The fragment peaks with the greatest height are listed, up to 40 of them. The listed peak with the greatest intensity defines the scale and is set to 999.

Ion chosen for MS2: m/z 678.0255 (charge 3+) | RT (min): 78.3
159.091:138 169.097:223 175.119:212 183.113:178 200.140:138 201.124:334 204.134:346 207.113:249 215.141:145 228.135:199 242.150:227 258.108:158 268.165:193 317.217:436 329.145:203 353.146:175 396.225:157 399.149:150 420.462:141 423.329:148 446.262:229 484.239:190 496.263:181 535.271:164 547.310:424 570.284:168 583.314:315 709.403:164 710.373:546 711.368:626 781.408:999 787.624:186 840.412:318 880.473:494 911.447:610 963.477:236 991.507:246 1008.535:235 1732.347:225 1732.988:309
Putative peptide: LSDPAVQEALQVAYTELGK
P(correct): 0.99
Modified residues: none
Cleavages seen: 14 of 18
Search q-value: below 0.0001
Protein match: Uncharacterized protein LOC103508667 (LOC103508667, A0A1S3D051)
Protein's organism: Diaphorina citri
Stretches of unproven order: L1-S2, D3-A5, G18-K19
Assignments: 169.097 is int(PA) | 183.113 is b2-H2O | 200.140 is int(VQ-CO) | 201.124 is b2 | 204.134 is y2 | 228.135 is int(VQ) | 242.150 is int(LQ) | 258.108 is int(QE) | 268.165 is int(PAV) | 317.217 is y3 | 329.145 is int(QEA) | 396.225 is int(PAVQ) | 446.262 is y4 | 484.239 is b5 | 496.263 is y9-NH3²⁺ | 547.310 is y5 | 583.314 is b6 | 710.373 is y6 | 711.368 is b7 | 781.408 is y7 | 840.412 is b8 | 880.473 is y8 | 911.447 is b9 | 991.507 is y9-NH3 | 1008.535 is y9

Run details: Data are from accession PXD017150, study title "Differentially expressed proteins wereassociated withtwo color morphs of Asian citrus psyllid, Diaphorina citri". The sample originates from Diaphorina citri. Cleavage enzyme: trypsin. Mass spectrometer used: Q Exactive.